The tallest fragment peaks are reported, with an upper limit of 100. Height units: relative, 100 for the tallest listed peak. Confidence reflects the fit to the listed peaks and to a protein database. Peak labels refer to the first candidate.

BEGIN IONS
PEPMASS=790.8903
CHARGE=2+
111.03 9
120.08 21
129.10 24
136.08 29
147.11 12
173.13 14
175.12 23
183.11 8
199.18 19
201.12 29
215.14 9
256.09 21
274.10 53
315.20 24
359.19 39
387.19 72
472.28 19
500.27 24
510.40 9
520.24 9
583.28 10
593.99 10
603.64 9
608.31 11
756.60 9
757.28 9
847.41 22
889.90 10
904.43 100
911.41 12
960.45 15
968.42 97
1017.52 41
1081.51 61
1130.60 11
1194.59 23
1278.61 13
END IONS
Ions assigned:
y(1) 175.12
y(8) 911.41
y(9) 968.42
y(10) 1081.51
y(11) 1194.59
b(3) 274.10
b(4) 387.19
b(5) 500.27
y(8)-CH4SO 847.41
y(9)-CH4SO 904.43
y(10)-CH4SO 1017.52
y(11)-CH4SO 1130.60
b(3)-H2O 256.09
a(4) 359.19
a(5) 472.28
F immonium 120.08
ID: GTDIILGGNAEFM(ox)AR
Conf.: 0.90
Modifications: oxidation on M13
Molecular formula: C67H109N19O23S
Error: -0.2 ppm
Matched intensity: 69%
Neutral mass: 1579.766 Da

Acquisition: Organism: Arabidopsis thaliana. Recorded for this sample: material: seedlings; time: 14 days; extract: anti-GFP co-immunoprecipitate. The digest was prepared with trypsin. Which instrument? Q Exactive. These are deconvoluted peaks, so an ion of higher charge, the precursor included, can appear at its 1+ m/z.